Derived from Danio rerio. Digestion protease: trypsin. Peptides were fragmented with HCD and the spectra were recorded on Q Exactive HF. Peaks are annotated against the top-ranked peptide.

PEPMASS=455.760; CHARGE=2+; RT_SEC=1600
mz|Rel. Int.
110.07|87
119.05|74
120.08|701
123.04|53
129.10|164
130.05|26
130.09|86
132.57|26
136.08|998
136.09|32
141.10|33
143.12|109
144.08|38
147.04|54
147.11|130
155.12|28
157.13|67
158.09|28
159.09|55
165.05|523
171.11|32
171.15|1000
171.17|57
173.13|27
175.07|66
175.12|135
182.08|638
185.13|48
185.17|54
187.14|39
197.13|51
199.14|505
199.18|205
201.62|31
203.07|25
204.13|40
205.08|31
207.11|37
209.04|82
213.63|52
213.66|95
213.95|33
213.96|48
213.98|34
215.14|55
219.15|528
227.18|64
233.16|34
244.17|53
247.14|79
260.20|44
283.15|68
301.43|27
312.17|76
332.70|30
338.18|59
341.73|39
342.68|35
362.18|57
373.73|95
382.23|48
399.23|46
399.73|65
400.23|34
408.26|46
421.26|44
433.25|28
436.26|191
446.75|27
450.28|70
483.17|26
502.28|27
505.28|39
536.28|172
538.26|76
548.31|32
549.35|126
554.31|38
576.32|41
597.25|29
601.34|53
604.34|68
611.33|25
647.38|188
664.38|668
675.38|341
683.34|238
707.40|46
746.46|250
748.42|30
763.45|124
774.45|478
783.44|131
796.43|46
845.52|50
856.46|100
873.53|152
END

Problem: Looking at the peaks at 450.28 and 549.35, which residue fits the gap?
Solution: It works out to 99.07, which fits valine (V) (residue mass 99.07).

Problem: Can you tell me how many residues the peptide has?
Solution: A total of 7 residues.

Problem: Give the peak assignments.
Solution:
- imm. F, 120.08
- y1-H2O, 129.10
- y1-NH3, 130.09
- y1, 147.11
- a2, 219.15
- b2, 247.14
- y5²⁺, 332.70
- b3, 362.18
- y6²⁺, 382.23
- y3-NH3, 433.25
- p-H2O²⁺, 446.75
- y3, 450.28
- y4, 549.35
- y5, 664.38
- y6, 763.45

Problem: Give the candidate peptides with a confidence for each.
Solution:
- FVDVFRK (90%)

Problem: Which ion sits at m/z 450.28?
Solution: m/z 450.28 is identified as y3, representing the last 3 residues (FRK), charge 1+.

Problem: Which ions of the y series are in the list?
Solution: y1, y3, y4, y5 and y6.

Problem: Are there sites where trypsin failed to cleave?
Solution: 1 skipped, after R6.

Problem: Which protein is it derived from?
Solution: Cytochrome b-c1 complex subunit 7 (uqcrb, Q4VBV1), residues 13 to 19.